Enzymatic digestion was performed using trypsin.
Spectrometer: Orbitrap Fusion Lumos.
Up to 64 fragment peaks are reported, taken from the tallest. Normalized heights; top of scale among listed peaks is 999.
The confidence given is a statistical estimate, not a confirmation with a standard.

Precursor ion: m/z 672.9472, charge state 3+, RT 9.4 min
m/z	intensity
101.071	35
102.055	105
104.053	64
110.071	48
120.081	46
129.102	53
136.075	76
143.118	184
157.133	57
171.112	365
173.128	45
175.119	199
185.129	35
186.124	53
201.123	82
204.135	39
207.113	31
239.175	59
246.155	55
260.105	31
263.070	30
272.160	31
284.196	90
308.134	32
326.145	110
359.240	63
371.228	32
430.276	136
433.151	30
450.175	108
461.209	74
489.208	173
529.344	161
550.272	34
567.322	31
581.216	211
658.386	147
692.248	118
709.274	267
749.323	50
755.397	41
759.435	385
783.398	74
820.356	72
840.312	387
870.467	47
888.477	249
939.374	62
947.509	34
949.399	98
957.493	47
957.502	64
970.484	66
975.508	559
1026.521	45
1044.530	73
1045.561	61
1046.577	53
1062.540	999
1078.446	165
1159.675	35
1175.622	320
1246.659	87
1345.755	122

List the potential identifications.
#1 TSHYPYAEEVMQMC[Carbamidomethyl]DR: high

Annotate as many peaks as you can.
101.07,immonium Q
102.06,immonium E
104.05,immonium M
110.07,immonium H
136.08,immonium Y
175.12,y1+
308.13,b3-H2O+
326.15,b3+
433.15,y3-NH3+
450.18,y3+
489.21,b4+
581.22,y4+
692.25,y5-NH3+
709.27,y5+
749.32,b6+
820.36,b7+
840.31,y6+
939.37,y7+
949.40,b8+
1078.45,b9+